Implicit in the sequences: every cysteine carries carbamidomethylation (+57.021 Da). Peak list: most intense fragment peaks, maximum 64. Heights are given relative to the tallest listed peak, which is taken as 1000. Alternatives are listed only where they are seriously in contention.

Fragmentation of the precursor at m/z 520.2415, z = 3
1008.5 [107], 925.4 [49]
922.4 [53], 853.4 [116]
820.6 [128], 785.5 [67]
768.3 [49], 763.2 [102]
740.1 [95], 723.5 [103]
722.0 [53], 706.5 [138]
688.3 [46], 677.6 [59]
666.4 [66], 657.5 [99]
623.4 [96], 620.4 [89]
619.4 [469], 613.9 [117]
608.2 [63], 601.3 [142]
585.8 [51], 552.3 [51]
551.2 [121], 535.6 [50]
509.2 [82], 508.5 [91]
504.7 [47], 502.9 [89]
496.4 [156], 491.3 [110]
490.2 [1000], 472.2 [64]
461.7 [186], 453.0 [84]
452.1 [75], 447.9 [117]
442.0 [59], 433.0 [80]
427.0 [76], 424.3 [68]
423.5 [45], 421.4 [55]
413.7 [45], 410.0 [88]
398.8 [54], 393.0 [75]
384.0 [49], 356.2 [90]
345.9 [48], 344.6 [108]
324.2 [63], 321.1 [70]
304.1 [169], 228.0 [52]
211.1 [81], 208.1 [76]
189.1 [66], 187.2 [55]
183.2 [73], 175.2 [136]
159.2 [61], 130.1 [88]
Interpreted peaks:
175.2 y1
304.1 y2
490.2 y4
619.4 y5
706.5 y6
763.2 y7
820.6 y8
1008.5 y10
504.7 y10++
666.4 y13++
723.5 y14++
228.0 b2
551.2 b5
398.8 b8++
853.4 b9
535.6 b11++
472.2 y4-H2O
601.3 y5-H2O
688.3 y6-H2O
613.9 y12-H2O++
657.5 y13-H2O++
211.1 b2-NH3
922.4 b10-H2O
461.7 y9++ or b10-H2O++
491.3 y4 iso1
552.3 b5 iso1
620.4 y5 iso1
Potential peptides:
- LNSHVSTGGSEGEER (prob. 99%)
Modified residues: none
Chemical formula: C61H99N21O27
Theoretical neutral mass: 1557.7019 Da
Intensity explained: 59%
Bond coverage: 10 of 14
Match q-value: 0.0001
Protein match: Uncharacterized protein (BK022_04905, A0A1S1PA94)
Species: Methylorubrum extorquens
Measured neutral mass: 1557.703 Da
Order not shown by the fragments: S3-V5, S6-T7, G12-E13

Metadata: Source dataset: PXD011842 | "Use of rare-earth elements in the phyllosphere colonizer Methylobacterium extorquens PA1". Organism: Methylorubrum extorquens PA1. Conditions of this sample: strain: PA1; material: bacterial cells; setting: in planta (Arabidopsis thaliana phyllosphere). Proteolysis: trypsin. Acquisition details: instrument Orbitrap Fusion, fragmentation HCD. Low-resolution MS/MS; allow 0.5 m/z on fragment masses.